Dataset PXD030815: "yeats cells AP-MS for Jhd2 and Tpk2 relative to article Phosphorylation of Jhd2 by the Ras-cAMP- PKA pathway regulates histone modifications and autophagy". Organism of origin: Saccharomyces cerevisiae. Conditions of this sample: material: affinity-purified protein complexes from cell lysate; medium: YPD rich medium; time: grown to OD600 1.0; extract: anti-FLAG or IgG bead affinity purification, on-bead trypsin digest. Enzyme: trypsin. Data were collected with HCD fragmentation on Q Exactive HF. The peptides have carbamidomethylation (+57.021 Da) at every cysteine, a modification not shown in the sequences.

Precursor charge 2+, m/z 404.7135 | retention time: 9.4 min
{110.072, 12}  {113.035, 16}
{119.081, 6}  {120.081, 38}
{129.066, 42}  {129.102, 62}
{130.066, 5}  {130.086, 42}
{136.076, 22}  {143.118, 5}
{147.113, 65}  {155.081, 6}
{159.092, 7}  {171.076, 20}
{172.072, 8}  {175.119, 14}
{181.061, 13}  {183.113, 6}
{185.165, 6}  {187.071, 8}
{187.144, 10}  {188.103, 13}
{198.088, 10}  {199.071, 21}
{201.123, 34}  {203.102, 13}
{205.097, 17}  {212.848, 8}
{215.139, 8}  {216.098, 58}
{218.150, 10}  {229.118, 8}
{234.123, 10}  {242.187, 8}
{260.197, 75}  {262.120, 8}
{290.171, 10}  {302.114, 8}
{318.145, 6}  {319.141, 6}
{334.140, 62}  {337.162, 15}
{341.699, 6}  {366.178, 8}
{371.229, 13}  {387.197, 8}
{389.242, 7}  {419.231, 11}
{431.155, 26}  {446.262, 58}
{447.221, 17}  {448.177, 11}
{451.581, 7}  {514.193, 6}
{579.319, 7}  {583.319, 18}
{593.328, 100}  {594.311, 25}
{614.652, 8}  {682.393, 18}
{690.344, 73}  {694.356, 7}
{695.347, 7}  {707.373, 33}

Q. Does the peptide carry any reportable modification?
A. No, none.

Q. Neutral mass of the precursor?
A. In daltons, 807.412, from (m/z − 1.00728) × 2.

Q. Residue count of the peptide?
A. 7 residues in total.

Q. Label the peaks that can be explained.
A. 147.113 is y1 | 260.197 is y2 | 389.242 is y3 | 446.262 is y4 | 593.328 is y5 | 707.373 is y6 | 216.098 is b2 | 129.102 is y1-18 | 130.086 is y1-17 | 242.187 is y2-18 | 371.229 is y3-18 | 690.344 is y6-17 | 198.088 is b2-18 | 199.071 is b2-17 | 188.103 is a2 | 187.071 is internal GE | 205.097 is internal FG | 234.123 is internal NF-28 | 262.120 is internal NF | 319.141 is internal NFG | 334.140 is internal FGE | 447.221 is internal FGEI | 120.081 is imm. F

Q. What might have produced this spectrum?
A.
- TNFGEIK, almost certain, 99%

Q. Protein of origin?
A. GTP-binding nuclear protein GSP1/CNR1 (GSP1, P32835), residues 56 to 62; the same sequence is also encoded elsewhere (other genes: 1).